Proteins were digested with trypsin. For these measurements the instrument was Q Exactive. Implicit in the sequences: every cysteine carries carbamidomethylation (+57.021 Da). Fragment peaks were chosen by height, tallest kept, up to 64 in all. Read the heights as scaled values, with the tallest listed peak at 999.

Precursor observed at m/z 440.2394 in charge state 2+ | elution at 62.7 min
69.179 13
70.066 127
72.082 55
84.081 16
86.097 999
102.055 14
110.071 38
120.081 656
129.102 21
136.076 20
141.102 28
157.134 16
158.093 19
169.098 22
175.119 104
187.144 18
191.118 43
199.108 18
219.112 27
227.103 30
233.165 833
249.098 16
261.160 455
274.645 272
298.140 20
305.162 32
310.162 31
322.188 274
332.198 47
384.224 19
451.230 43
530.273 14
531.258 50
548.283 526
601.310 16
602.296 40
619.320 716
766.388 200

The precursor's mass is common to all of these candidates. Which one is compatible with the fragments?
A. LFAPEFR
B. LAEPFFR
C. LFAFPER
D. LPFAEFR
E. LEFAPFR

Which one? A, LFAPEFR.

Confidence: 0.99
Peaks accounted for:
70.066: imm P
86.097: imm L/I
102.055: imm E
120.081: imm F
141.102: int(AP-CO)
158.093: y1-NH3
169.098: int(AP)
175.119: y1
191.118: int(FA-CO)
199.108: int(PE-CO)
219.112: int(FA)
227.103: int(PE)
233.165: a2
261.160: b2
274.645: y4^2
298.140: int(APE)
305.162: y2-NH3
310.162: y5^2
322.188: y2
332.198: b3
451.230: y3
530.273: y4-H2O
531.258: y4-NH3
548.283: y4
601.310: y5-H2O
602.296: y5-NH3
619.320: y5
766.388: y6